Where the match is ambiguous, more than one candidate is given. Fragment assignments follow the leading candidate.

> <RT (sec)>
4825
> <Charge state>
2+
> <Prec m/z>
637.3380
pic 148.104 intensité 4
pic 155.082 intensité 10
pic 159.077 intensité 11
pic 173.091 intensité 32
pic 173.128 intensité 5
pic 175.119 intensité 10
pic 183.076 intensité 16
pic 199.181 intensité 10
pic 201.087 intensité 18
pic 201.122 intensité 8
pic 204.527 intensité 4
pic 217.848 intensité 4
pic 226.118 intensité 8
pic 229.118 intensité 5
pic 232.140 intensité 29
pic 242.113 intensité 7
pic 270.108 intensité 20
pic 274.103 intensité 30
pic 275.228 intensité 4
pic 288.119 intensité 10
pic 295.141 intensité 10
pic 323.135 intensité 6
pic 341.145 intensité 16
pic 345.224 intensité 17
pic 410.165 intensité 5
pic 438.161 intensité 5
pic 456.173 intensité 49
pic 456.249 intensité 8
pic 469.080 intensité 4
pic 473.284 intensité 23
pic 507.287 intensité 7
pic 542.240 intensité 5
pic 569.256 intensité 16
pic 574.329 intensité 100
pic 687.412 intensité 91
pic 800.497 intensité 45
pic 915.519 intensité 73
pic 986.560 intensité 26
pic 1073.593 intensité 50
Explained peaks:
- 159.077: internal AS
- 173.091: a2
- 175.119: y1
- 183.076: b2-H2O
- 201.087: b2
- 201.122: internal DL-CO
- 229.118: internal DL
- 232.140: y2
- 270.108: b3-H2O
- 274.103: internal SAD
- 288.119: b3
- 341.145: b4-H2O
- 345.224: y3
- 456.173: b5-H2O
- 473.284: y4
- 569.256: b6-H2O
- 574.329: y5
- 687.412: y6
- 800.497: y7
- 915.519: y8
- 986.560: y9
- 1073.593: y10
Top candidate: EASADLLTQIGR
Match probability: 0.99
Modifications: none
Elemental formula: C53H92N16O20
Calculated monoisotopic mass: 1272.6674 Da
Backbone bonds with an ion: 10 of 11
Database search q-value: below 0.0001
From protein: Transmembrane protein 109 (Tmem109, G3IE05)
Organism: Cricetulus griseus
Precursor neutral mass: 1272.661 Da
Residues whose order the peaks leave open: E1-A2

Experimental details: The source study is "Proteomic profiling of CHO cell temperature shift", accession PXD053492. The biological material was derived from Cricetulus griseus. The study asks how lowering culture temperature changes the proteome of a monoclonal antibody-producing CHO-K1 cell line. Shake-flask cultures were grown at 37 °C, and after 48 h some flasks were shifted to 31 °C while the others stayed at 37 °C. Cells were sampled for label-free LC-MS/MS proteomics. The sample: strain: CHO-K1 (monoclonal antibody producing); material: cells; medium: SFM-II; treatment: 37 °C (no shift). The digest was prepared with trypsin. Tandem mass spectra were obtained on Orbitrap Eclipse by means of HCD fragmentation.